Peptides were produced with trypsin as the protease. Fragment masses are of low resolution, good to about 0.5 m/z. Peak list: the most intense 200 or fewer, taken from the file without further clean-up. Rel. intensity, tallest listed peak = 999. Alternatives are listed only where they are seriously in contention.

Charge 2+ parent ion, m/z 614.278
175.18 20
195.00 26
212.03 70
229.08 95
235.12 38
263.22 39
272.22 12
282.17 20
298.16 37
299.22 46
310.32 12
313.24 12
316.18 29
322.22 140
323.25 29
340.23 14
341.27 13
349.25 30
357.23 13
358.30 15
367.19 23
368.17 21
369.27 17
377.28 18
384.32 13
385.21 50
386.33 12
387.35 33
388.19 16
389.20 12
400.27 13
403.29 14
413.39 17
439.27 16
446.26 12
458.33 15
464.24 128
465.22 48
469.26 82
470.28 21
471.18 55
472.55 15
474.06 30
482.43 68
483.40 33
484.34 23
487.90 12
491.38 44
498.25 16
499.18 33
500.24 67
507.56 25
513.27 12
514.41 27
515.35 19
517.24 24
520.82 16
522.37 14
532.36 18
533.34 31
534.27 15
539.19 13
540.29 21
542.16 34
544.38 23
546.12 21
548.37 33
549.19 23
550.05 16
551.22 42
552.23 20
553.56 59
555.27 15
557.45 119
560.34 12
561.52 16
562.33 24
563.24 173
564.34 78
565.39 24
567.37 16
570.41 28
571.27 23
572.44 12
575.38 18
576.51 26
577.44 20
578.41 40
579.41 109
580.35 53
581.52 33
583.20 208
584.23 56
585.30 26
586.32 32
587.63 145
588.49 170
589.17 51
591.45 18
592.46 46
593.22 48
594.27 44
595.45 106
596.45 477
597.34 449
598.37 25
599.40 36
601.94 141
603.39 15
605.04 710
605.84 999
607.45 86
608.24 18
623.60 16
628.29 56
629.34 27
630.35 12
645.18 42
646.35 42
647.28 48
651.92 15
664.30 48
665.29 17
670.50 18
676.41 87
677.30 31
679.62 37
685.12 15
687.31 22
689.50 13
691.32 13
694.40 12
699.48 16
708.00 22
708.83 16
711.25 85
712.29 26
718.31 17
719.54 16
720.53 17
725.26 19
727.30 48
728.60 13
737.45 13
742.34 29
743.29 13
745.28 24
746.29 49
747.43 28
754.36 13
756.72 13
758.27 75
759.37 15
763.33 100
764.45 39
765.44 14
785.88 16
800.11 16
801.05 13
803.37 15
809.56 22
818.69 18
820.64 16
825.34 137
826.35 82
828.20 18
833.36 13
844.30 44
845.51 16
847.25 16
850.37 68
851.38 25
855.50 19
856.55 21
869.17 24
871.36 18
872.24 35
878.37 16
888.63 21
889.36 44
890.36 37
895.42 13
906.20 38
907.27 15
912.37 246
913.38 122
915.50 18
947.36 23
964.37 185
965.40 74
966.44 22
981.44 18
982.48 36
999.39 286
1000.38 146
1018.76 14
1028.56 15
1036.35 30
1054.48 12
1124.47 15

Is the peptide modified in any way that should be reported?
Nope.

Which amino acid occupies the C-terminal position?
Arginine [R].

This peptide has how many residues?
A total of 10 residues.

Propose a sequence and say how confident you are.
NNSSNQNFFR
Probability: 99%
Alternative assignments: -

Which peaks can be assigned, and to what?
m/z 322.22: y2
m/z 469.26: y3
m/z 583.20: y4
m/z 711.25: y5
m/z 825.34: y6
m/z 912.37: y7
m/z 999.39: y8
m/z 557.45: y9^2
m/z 229.08: b2
m/z 517.24: b5
m/z 645.18: b6
m/z 212.03: b2-17
m/z 298.16: b3-18
m/z 499.18: b5-18
m/z 889.36: b8-17
m/z 1036.35: b9-17
m/z 605.04: prec-18^2
m/z 470.28: y3 isotope
m/z 584.23: y4 isotope
m/z 712.29: y5 isotope
m/z 826.35: y6 isotope
m/z 913.38: y7 isotope
m/z 1000.38: y8 isotope

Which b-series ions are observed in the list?
b2, b5 and b6.

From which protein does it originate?
General vesicular transport factor p115 (A0A8W8IZE3), residues 245 to 254 (not unique: other genes encoding it, 1).